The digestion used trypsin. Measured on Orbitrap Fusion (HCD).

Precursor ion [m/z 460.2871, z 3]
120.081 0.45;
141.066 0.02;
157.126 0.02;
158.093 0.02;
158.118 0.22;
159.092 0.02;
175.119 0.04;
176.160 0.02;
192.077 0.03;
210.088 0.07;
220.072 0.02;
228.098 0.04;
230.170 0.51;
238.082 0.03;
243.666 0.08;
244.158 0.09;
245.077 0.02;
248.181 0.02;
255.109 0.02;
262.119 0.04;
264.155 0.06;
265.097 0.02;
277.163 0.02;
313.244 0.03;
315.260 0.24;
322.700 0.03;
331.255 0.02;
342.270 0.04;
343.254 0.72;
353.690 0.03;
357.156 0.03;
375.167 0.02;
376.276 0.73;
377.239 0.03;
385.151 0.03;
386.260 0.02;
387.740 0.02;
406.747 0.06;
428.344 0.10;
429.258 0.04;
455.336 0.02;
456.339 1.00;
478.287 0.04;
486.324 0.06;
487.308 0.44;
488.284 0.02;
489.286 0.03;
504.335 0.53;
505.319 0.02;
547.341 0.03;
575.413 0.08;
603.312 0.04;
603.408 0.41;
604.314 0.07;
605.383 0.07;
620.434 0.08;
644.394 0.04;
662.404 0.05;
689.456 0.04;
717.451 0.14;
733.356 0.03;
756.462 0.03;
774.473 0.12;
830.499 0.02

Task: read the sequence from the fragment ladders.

Converting the precursor at m/z 460.2871 (3+) to neutral mass gives 1377.839 Da.

y-ion ladder, read starting at the C-terminus, from H2O plus a proton (19.018):
y1 376.276: +357.258 = K(+229.16)
y2 504.335: +128.059 = Q
y3 605.383: +101.048 = T
y4 662.404: +57.021 = G
From the final y ion to the whole peptide (MH+): 716.44 = a gap, not read here

b series, read from the N-terminus, beginning at a proton (1.007):
b1 343.254: +342.247 = L/I with the terminal +229.16
b2 456.339: +113.085 = L/I
b3 603.408: +147.069 = F
b4 717.451: +114.043 = N
b5 774.473: +57.022 = G
Gap from the last b ion to MH+ - H2O: 586.36 = a gap, not read here

Peptide: [TMT6plex]-IIFNGTQK[TMT6plex] | calculated mass: 1377.839 Da. Note that the steps do not separate L from I.

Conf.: confident, 99%
Marked peaks: b2 (456.339); y1 (376.276); b1 (343.254); y2 (504.335); intact tag (230.170); imm F (120.081); y2-NH3 (487.308); b3 (603.408); a1 (315.260); b4 (717.451); b5 (774.473); a2 (428.344); y2-NH3^2+ (244.158); a3 (575.413); y3 (605.383); y2-H2O (486.324); y4 (662.404); y4-H2O (644.394); int(FN) (262.119); a4 (689.456); b5-H2O (756.462); y4-H2O^2+ (322.700)